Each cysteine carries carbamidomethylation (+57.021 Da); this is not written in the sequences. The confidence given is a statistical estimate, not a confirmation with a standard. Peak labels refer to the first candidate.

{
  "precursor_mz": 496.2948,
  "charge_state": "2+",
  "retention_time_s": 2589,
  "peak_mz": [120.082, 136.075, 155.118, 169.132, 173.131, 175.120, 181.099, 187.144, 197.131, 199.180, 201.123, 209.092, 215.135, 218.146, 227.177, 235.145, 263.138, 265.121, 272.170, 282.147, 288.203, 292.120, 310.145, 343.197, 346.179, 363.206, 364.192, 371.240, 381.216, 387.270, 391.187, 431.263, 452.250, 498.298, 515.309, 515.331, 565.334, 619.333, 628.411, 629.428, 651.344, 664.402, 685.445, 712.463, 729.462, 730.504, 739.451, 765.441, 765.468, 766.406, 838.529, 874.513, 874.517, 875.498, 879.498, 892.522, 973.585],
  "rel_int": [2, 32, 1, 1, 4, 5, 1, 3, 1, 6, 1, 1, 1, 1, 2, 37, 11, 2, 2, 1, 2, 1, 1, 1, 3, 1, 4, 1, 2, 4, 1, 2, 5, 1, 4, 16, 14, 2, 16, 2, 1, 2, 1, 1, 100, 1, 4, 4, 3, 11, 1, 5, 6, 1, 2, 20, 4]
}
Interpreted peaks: 175.120 -> y1 +R, 288.203 -> y2 +L, 387.270 -> y3 +V, 515.331 -> y4 +Q, 628.411 -> y5 +I, 729.462 -> y6 +T, 892.522 -> y7 +Y, 263.138 -> b2 +VY, 364.192 -> b3 +T, 498.298 -> y4-NH3, 874.513 -> y7-H2O, 875.498 -> y7-NH3, 346.179 -> b3-H2O, 235.145 -> a2, 343.197 -> internal TIQ, 136.075 -> immonium Y
Peptide candidates:
1. VYTIQVLR (prob. 99%)
Elemental formula: C46H78N12O12
Calculated monoisotopic mass: 990.5862 Da
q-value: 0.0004
Neutral mass: 990.575 Da

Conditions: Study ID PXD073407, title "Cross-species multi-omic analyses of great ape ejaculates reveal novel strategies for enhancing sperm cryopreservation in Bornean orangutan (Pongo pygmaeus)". Species in the dataset: Pan troglodytes and Pongo pygmaeus. Sample conditions: material: seminal plasma. Digested with trypsin. Instrument = Orbitrap Fusion.